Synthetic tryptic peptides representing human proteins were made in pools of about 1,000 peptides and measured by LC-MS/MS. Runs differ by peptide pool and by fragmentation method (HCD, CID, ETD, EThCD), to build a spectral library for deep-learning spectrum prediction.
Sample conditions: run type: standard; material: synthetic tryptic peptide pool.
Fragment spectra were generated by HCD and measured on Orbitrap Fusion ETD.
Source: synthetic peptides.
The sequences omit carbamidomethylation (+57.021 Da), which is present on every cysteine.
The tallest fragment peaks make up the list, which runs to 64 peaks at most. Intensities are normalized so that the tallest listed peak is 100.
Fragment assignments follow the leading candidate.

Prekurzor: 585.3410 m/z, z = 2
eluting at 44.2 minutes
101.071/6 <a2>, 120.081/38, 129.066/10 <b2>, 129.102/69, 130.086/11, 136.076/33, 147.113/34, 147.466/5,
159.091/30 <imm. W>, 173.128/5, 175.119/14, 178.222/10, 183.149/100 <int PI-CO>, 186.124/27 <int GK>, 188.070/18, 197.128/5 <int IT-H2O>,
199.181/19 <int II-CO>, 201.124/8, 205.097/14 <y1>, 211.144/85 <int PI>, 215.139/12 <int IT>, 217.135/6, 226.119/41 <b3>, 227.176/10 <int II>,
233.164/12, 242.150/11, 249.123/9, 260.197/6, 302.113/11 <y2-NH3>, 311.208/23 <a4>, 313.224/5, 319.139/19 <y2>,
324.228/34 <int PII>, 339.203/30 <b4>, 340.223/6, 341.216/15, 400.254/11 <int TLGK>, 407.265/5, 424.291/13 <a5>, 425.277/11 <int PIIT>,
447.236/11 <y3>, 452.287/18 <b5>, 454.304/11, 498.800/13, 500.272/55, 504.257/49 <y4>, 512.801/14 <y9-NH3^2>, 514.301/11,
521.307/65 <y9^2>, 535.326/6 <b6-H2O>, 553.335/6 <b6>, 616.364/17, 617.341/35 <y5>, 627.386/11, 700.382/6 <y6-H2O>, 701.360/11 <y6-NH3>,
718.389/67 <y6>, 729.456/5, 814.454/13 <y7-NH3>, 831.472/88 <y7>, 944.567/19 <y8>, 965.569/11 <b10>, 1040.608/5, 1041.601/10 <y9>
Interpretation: GAPIITLGKNW
Estimated confidence: near certain
Runners-up: -
PTMs: none; Theoretical neutral mass: 1168.6604 Da; Intensity explained: 68%; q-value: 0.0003; Measured neutral mass: 1168.667 Da; Cleavage: one end was not made by the enzyme; Order not fixed by the main ion series: G1-A2